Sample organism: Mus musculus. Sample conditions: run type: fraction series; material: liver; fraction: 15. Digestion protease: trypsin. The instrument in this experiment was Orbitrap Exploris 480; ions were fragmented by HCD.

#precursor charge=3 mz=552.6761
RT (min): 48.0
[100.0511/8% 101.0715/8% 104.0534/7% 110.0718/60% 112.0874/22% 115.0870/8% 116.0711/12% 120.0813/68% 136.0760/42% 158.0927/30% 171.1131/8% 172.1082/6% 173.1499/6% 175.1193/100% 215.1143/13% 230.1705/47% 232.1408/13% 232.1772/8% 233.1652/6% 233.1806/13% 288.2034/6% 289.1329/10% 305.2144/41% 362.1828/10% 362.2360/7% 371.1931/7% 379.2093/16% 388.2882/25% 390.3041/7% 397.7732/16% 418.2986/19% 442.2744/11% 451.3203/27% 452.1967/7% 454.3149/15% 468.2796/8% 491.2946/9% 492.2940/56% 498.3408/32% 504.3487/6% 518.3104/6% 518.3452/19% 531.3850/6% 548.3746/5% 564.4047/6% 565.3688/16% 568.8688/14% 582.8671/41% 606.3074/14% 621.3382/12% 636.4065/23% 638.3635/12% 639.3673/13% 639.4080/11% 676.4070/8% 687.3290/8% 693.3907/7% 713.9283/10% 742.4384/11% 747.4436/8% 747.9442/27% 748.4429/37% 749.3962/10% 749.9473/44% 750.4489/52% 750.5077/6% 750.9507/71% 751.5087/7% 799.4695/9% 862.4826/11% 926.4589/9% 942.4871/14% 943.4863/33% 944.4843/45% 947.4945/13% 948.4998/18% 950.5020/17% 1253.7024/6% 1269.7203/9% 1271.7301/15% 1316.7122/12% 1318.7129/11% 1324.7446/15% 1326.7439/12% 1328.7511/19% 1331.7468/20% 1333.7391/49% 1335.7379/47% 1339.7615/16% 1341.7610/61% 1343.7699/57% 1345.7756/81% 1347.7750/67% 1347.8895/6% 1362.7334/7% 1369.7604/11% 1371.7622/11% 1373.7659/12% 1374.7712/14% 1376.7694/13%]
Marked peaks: 175.12 (y1); 232.14 (y2); 379.21 (y3); 492.29 (y4); 621.34 (y5); 749.40 (y6); 862.48 (y7); 362.24 (b1); 397.77 (b2++); 454.31 (b3++); 518.35 (b4++); 582.87 (b5++); 639.41 (b6++); 158.09 (y1-NH3); 215.11 (y2-NH3); 362.18 (y3-NH3); 371.19 (int LQE); 101.07 (imm Q); 112.09 (imm R-NH3); 120.08 (imm F); 305.21 (whole tag)
Candidate: (tmtpro)-GK(tmtpro)LQELFGR
How sure: almost certain
Lower-ranked matches: nothing close
Mods: a TMTpro tag on the N-terminus and a TMTpro tag on K2 | Calculated mass: 1655.0016 Da | Backbone bonds with an ion: 8 of 8 | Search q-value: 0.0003